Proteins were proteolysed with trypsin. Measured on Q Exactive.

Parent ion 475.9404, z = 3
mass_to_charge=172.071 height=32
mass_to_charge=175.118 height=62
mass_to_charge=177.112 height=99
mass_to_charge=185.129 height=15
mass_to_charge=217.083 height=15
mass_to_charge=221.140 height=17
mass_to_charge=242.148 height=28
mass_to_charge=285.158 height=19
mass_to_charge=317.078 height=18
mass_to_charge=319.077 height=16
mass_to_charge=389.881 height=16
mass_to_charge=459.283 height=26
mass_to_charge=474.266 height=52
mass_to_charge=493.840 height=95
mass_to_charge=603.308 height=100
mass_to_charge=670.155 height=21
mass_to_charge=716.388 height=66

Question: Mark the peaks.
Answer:
175.12 y1 +R
474.27 y4 +AVE
603.31 y5 +E
716.39 y6 +L
172.07 b2 +GN
285.16 b3 +L
185.13 int(LA)
242.15 int(LQ)

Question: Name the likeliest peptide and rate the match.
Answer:
- GNLALQILEAVER	0.99

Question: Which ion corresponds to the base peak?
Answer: For m/z 603.308, the assignment is y5: the last 5 residues (EAVER), charge 1+.